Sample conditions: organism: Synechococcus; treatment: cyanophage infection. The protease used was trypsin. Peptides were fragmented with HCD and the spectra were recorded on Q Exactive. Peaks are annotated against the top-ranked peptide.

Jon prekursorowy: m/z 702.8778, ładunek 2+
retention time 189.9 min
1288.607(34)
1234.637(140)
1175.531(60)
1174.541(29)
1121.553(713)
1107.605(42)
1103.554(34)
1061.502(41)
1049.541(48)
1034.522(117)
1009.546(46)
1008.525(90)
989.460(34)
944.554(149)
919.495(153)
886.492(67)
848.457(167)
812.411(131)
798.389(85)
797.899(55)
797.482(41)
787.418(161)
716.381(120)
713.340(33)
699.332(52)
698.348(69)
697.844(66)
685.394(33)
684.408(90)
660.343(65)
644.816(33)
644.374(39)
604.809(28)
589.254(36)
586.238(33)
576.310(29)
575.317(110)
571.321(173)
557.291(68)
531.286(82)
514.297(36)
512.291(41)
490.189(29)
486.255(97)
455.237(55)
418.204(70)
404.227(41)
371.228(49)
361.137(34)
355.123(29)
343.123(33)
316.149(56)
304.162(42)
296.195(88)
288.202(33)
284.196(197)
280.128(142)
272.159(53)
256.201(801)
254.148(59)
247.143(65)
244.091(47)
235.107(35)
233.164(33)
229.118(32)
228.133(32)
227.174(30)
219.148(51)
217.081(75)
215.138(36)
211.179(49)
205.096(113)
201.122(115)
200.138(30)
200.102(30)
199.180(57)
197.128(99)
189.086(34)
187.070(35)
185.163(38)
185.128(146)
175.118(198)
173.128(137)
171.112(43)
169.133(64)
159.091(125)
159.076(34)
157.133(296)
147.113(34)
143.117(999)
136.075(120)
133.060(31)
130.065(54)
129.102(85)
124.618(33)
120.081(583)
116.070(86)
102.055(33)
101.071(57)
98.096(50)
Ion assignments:
ion	m/z
imm E	102.055
imm F	120.081
a1	143.117
int DA-CO	159.076
b1	171.112
int LS-CO	173.128
y1	175.118
int DA	187.070
int LI-CO	199.180
int IN-CO	200.138
int LS	201.122
int FG	205.096
int LI	227.174
int IN	228.133
int NE	244.091
a2	256.201
b2	284.196
y2	304.162
int LSD	316.149
b3	371.228
y3	418.204
b4	486.255
y4	531.286
b5	557.291
y5	644.374
y7	848.457
y8	919.495
y9	1034.522
y10	1121.553
y11	1234.637
Shortlist:
1. [Carbamidomethyl]-ILSDAFGLINER - 85%
Molecular formula: C62H101N17O20 | Explained intensity: 54% | Cleavages seen: 10 of 11 | Order not fixed by the main ion series: F6-G7